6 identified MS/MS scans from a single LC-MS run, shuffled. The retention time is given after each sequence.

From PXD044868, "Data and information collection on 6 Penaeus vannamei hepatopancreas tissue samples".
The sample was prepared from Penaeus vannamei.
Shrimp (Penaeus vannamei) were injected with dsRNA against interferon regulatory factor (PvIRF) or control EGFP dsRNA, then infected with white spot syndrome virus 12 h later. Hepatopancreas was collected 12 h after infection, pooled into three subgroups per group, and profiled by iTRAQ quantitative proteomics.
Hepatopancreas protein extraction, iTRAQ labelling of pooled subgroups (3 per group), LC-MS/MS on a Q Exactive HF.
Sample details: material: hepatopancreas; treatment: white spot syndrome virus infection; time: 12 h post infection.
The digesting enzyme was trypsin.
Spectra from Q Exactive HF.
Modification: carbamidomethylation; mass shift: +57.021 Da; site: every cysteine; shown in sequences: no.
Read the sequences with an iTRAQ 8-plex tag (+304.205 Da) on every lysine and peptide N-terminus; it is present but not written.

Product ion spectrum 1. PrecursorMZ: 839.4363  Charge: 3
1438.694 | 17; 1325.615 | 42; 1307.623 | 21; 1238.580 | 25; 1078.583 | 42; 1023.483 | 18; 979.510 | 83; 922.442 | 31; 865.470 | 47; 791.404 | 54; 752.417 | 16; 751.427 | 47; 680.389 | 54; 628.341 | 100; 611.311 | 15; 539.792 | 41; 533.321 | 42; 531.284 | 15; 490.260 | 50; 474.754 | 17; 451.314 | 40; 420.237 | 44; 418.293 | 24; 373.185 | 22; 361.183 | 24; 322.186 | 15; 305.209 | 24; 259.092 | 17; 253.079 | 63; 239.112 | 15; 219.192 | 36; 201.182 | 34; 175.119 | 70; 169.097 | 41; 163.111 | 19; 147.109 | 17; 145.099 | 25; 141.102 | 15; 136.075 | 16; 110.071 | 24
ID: DLFANNVLSGGTTMYPGIADR
Probability: 0.90
Identified fragments: 136.075 [imm. Y] | 175.119 [y1+] | 361.183 [y3+] | 420.237 [b1+] | 531.284 [y5+] | 533.321 [b2+] | 611.311 [y6-NH3+] | 628.341 [y6+] | 680.389 [b3+] | 751.427 [b4+] | 791.404 [y7+] | 865.470 [b5+] | 922.442 [y8+] | 979.510 [b6+] | 1023.483 [y9+] | 1078.583 [b7+] | 1238.580 [y12+] | 1325.615 [y13+] | 1438.694 [y14+]
Retention time: 53.0 min

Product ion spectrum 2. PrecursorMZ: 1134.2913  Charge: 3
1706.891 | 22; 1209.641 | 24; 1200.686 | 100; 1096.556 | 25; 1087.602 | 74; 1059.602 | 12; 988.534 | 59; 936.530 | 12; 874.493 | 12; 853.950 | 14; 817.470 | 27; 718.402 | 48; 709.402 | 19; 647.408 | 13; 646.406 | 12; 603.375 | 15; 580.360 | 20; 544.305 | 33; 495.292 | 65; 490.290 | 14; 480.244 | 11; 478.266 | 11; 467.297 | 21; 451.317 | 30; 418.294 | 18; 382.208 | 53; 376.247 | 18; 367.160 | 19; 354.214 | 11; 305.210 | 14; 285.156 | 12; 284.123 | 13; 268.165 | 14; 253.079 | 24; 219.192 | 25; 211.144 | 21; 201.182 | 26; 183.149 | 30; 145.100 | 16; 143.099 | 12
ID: ANLDVGNVIPIGNLPEGTIICNLEEK
Probability: 0.99
Identified fragments: 183.149 [int(IP-CO)] | 211.144 [int(IP)] | 268.165 [int(PIG)] | 284.123 [int(PEG)] | 285.156 [int(IGN)] | 305.210 [tag ion] | 376.247 [b1+] | 382.208 [int(PIGN)] | 451.317 [y1+] | 490.290 [b2+] | 495.292 [int(PIGNL)] | 580.360 [y2+] | 603.375 [b3+] | 709.402 [y3+] | 718.402 [b4+] | 817.470 [b5+] | 853.950 [y12++] | 874.493 [b6+] | 936.530 [y5+] | 988.534 [b7+] | 1059.602 [a8+] | 1087.602 [b8+] | 1096.556 [y6+] | 1200.686 [b9+] | 1209.641 [y7+] | 1706.891 [y12+]
Retention time: 55.1 min

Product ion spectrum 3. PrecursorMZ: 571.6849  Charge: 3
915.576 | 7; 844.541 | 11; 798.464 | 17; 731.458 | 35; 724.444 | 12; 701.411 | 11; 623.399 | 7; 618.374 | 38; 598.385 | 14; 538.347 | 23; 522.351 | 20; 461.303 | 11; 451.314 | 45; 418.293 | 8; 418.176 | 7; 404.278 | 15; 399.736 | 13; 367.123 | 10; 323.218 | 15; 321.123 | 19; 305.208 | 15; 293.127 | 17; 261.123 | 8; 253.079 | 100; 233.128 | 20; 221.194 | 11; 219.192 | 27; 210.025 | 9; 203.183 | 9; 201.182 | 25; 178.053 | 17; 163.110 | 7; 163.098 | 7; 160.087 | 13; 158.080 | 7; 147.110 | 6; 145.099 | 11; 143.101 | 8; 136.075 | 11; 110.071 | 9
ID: VVDLLAPYSK
Probability: 0.99
Identified fragments: 136.075 [imm. Y] | 399.736 [y4++] | 404.278 [b1+] | 451.314 [y1+] | 538.347 [y2+] | 618.374 [b3+] | 701.411 [y3+] | 731.458 [b4+] | 798.464 [y4+] | 844.541 [b5+] | 915.576 [b6+]
Retention time: 52.4 min

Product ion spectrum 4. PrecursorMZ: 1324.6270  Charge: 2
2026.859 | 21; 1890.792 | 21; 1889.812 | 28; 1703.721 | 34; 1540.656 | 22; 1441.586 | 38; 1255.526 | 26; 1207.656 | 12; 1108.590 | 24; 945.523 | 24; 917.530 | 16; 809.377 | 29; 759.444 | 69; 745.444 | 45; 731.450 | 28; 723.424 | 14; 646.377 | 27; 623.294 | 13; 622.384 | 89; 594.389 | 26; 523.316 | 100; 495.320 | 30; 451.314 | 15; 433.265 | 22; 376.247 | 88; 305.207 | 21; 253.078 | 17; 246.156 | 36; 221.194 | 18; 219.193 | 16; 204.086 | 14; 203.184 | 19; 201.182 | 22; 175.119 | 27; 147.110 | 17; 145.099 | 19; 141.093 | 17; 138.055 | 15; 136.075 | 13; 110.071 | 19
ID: AFVHWYVGEGMEEGEFTEAR
Probability: 0.99
Identified fragments: 110.071 [imm. H] | 136.075 [imm. Y] | 175.119 [y1+] | 246.156 [y2+] | 376.247 [b1+] | 495.320 [a2+] | 523.316 [b2+] | 594.389 [a3+] | 622.384 [b3+] | 731.450 [a4+] | 759.444 [b4+] | 809.377 [y7+] | 917.530 [a5+] | 945.523 [b5+] | 1108.590 [b6+] | 1207.656 [b7+] | 1255.526 [y11+] | 1441.586 [y13+] | 1540.656 [y14+] | 1703.721 [y15+] | 1889.812 [y16+] | 2026.859 [y17+]
Retention time: 50.4 min

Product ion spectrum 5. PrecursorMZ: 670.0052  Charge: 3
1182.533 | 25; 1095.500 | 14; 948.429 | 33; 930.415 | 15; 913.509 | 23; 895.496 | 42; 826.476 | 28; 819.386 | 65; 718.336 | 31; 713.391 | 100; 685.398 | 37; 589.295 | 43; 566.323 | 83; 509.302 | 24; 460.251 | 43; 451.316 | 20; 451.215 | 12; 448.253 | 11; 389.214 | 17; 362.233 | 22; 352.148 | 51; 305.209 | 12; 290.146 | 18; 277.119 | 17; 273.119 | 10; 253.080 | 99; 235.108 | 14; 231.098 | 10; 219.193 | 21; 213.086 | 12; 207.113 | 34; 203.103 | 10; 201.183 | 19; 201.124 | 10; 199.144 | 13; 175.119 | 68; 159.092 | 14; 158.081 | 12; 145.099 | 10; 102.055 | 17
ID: GFGFLSFETEEAVDR
Probability: 0.99
Identified fragments: 102.055 [imm. E] | 175.119 [y1+] | 201.124 [int(LS)] | 203.103 [int(ET-CO)] | 207.113 [int(SF-CO)] | 213.086 [int(ET-H2O)] | 231.098 [int(ET)] | 235.108 [int(SF)] | 273.119 [y2-NH3+] | 277.119 [int(FE)] | 290.146 [y2+] | 362.233 [b1+] | 389.214 [y3+] | 460.251 [y4+] | 509.302 [b2+] | 566.323 [b3+] | 589.295 [y5+] | 685.398 [a4+] | 713.391 [b4+] | 718.336 [y6+] | 819.386 [y7+] | 826.476 [b5+] | 895.496 [b6-H2O+] | 913.509 [b6+] | 930.415 [y8-H2O+] | 948.429 [y8+] | 1095.500 [y9+] | 1182.533 [y10+]
Retention time: 54.4 min

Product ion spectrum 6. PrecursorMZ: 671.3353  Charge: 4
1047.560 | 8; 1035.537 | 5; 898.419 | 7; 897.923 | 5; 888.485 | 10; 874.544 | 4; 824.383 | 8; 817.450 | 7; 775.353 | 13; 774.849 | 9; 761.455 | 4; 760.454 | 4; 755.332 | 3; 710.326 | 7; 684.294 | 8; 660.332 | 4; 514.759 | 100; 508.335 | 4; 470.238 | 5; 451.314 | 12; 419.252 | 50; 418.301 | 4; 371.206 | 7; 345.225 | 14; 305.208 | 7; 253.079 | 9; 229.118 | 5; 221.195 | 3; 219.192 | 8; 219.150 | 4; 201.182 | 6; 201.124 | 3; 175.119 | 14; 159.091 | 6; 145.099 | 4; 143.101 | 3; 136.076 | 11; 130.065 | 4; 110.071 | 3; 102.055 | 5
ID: NPPGFAFVEFEDPRDAEDAVR
Probability: 0.99
Identified fragments: 102.055 [imm. E] | 175.119 [y1+] | 201.124 [int(VE-CO)] | 229.118 [int(VE)] | 345.225 [y3+] | 419.252 [b1+] | 470.238 [int(PPGFA)] | 514.759 [y9++] | 660.332 [y6+] | 684.294 [int(PRDAED)] | 710.326 [y12++] | 774.849 [y13++] | 775.353 [y7+] | 817.450 [b5+] | 824.383 [y14++] | 888.485 [b6+] | 897.923 [y15++] | 898.419 [y15++ 13C]
Retention time: 50.4 min